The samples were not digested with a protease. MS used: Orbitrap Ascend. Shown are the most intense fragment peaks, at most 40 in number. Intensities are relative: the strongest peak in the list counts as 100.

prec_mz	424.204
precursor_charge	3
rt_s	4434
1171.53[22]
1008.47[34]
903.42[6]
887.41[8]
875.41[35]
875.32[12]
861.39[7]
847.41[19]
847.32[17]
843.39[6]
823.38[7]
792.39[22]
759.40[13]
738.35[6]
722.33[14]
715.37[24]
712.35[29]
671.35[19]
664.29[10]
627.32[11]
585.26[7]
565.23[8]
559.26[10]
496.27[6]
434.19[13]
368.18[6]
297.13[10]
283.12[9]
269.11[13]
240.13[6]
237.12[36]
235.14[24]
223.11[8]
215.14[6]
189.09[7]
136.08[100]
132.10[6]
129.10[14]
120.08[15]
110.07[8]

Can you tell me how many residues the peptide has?
Its length is 10 residues.

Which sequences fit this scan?
- VYSEKVMHMF: very high, 99%

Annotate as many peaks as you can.
ion	m/z
Imm-H	110.07
Imm-F	120.08
Imm-Y	136.08
a2+	235.14
int MH	269.11
y4++	283.12
y2+	297.13
int VMH	368.18
y3+	434.19
int KVMH	496.27
y4+	565.23
y5+	664.29
y6+	792.39
y7-H2O+	903.42
y8+	1008.47
y9+	1171.53

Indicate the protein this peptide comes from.
Unconventional myosin-XVIIIa (MYO18A, Q92614), residues 453 to 462.